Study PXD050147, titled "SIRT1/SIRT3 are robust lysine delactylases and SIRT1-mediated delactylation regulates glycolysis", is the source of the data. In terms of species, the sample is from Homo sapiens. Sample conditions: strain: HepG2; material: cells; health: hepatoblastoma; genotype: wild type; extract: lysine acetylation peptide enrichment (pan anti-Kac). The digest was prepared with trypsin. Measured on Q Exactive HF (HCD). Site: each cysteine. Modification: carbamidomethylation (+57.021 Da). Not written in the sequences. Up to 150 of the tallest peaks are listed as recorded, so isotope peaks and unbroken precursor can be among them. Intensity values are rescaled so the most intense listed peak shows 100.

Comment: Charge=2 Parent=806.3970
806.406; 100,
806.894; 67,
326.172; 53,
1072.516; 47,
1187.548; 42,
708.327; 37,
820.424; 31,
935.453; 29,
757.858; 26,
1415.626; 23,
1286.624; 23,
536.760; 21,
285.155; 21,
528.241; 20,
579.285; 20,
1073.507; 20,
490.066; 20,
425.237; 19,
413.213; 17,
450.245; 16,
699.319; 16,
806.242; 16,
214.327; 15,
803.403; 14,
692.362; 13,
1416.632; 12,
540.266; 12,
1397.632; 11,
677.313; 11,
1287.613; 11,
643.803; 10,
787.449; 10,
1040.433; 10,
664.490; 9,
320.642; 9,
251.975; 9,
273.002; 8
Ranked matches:
- PVEVDHDQLEQFR (confidence 90%)
Modified residues: none; Calculated monoisotopic mass: 1610.7689 Da; Precursor mass error: +6.5 ppm; Matched intensity: 60%; From protein: Carbonic anhydrase 5B, mitochondrial (CA5B, Q9Y2D0); Position in protein: 251-263; Organism: Homo sapiens; Residues whose order the peaks leave open: Q11-R13
Annotation: 450.245 y3 | 579.285 y4 | 692.362 y5 | 820.424 y6 | 935.453 y7 | 1072.516 y8 | 536.760 y8^2 | 1187.548 y9 | 1286.624 y10 | 643.803 y10^2 | 1415.626 y11 | 708.327 y11^2 | 757.858 y12^2 | 326.172 b3 | 425.237 b4 | 540.266 b5 | 677.313 b6 | 803.403 y6-17 | 528.241 y8-17^2 | 1397.632 y11-18 | 699.319 y11-18^2 | 1416.632 y11 13C